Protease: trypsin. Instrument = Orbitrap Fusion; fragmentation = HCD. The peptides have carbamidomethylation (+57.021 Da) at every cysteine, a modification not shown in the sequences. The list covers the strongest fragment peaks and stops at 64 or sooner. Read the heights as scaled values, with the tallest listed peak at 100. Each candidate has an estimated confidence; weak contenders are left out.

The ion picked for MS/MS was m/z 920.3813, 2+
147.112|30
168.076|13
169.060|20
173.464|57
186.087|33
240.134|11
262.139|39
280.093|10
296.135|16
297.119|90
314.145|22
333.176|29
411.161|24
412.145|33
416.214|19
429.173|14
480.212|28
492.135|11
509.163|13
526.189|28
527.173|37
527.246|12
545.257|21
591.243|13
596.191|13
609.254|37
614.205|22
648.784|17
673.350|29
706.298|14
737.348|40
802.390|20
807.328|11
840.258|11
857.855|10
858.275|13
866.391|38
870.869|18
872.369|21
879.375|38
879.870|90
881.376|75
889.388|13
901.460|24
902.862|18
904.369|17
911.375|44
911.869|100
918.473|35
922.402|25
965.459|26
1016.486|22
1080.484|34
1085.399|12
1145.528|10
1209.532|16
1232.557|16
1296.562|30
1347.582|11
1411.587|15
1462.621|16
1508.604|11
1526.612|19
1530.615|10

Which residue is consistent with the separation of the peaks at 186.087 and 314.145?
The spacing comes out at 128.058. That corresponds to glutamine (Q), residue mass 128.059.

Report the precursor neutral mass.
Evaluating 2 × (m/z − 1.00728) gives 1838.748 Da.

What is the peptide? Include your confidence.
QGQDDSEDVEKEM[+15.9949]ADK [high, 99%]

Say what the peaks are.
147.112 = y1, 168.076 = b2-H2O, 169.060 = b2-NH3, 186.087 = b2, 262.139 = y2, 296.135 = b3-H2O, 297.119 = b3-NH3, 314.145 = b3, 333.176 = y3, 411.161 = b4-H2O, 412.145 = b4-NH3, 416.214 = y4-CH4SO, 429.173 = b4, 480.212 = y4, 526.189 = b5-H2O, 527.173 = b5-NH3, 545.257 = y5-CH4SO, 591.243 = y5-H2O, 609.254 = y5, 614.205 = b6-NH3, 648.784 = y11^2, 673.350 = y6-CH4SO, 706.298 = y12^2, 737.348 = y6, 802.390 = y7-CH4SO, 858.275 = b8-NH3, 866.391 = y7, 901.460 = y8-CH4SO, 911.375 = parent-H2O^2, 911.869 = parent-NH3^2, 965.459 = y8, 1016.486 = y9-CH4SO, 1080.484 = y9, 1085.399 = b10-H2O, 1145.528 = y10-CH4SO, 1209.532 = y10, 1232.557 = y11-CH4SO, 1296.562 = y11, 1347.582 = y12-CH4SO, 1411.587 = y12, 1462.621 = y13-CH4SO, 1508.604 = y13-H2O, 1526.612 = y13

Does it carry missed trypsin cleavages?
Total missed: 1 (after K11).

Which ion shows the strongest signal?
The ion at m/z 911.869 is parent-NH3^2, corresponding to the whole peptide after loss of ammonia.